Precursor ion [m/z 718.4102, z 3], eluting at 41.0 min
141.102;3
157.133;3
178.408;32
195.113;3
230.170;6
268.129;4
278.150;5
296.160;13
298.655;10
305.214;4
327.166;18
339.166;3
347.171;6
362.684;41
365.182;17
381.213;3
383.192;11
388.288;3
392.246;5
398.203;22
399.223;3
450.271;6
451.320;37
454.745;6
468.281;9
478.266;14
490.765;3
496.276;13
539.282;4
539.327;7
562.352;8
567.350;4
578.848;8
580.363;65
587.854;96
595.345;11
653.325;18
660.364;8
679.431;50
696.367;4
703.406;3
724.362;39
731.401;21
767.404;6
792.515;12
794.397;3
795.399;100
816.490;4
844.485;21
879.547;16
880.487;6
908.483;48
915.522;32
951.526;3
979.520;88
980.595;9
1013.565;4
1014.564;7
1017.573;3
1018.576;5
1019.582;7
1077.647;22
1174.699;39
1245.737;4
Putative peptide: [+304.2071]-SM[+15.9949]GGAAIAPPTSLVEK[+304.2071]
How sure: near certain, 99%
Could also be: nothing close
Molecular formula: C82[13C]14H163N19[15N]4O29S; Calculated mass: 2152.2059 Da; Mass error: +1.3 ppm; Matched intensity: 77%; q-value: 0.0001; Protein's organism: Homo sapiens
What each peak is: 451.320 = y1 +K[+304.2071]; 580.363 = y2 +E; 679.431 = y3 +V; 792.515 = y4 +L; 879.547 = y5 +S; 980.595 = y6 +T; 1077.647 = y7 +P; 539.327 = y7²⁺; 1174.699 = y8 +P; 587.854 = y8²⁺; 1245.737 = y9 +A; 392.246 = b1 +[+304.2071]-S; 539.282 = b2 +M[+15.9949]; 653.325 = b4 +GG; 724.362 = b5 +A; 795.399 = b6 +A; 908.483 = b7 +I; 979.520 = b8 +A; 562.352 = y2-H2O; 578.848 = y8-H2O²⁺; 660.364 = b5-CH4SO; 731.401 = b6-CH4SO; 844.485 = b7-CH4SO; 915.522 = b8-CH4SO; 696.367 = a5; 767.404 = a6; 880.487 = a7; 951.526 = a8; 195.113 = int PP; 278.150 = int PPT-H2O; 296.160 = int PPT; 383.192 = int PPTS; 399.223 = int PTSL; 496.276 = int PPTSL; 595.345 = int PPTSLV; 305.214 = whole tag

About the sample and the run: Sample source (organism): Homo sapiens. Enzymatic digestion was performed using trypsin. The spectra come from Orbitrap Fusion Lumos, and fragmentation was by HCD.